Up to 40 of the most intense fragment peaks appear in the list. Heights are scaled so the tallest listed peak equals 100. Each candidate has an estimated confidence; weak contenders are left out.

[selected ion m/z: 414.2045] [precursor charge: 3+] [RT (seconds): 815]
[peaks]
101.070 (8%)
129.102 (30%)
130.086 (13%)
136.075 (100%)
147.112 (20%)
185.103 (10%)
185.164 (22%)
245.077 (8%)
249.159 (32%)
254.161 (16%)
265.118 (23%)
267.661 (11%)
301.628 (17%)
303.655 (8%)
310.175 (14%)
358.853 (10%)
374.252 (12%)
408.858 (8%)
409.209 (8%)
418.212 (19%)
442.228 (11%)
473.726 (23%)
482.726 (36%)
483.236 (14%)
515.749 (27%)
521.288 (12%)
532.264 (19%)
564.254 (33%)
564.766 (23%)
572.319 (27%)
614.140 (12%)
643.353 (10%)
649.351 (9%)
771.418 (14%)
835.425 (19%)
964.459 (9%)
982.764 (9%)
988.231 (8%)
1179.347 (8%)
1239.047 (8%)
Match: LYEDAQM[Oxidation]ARK, secure, 99%
Modified residues: oxidation on M7
Molecular formula: C52H85N15O18S
Theoretical neutral mass: 1239.5918 Da
Precursor mass error: -0.1 ppm
Bond coverage: 7 of 9
Explained peaks: 147.112 [y1] | 374.252 [y3] | 521.288 [y4] | 649.351 [y5] | 835.425 [y7] | 418.212 [y7^2+] | 964.459 [y8] | 482.726 [y8^2+] | 564.254 [y9^2+] | 129.102 [y1-H2O] | 130.086 [y1-NH3] | 771.418 [y7-CH4SO] | 409.209 [y7-H2O^2+] | 473.726 [y8-H2O^2+] | 532.264 [y9-CH4SO^2+] | 249.159 [a2] | 245.077 [int(ED)] | 101.070 [immonium Q] | 136.075 [immonium Y]

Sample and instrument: Sampled organism(s): Homo sapiens. enzyme=trypsin. Fragmentation was carried out by HCD.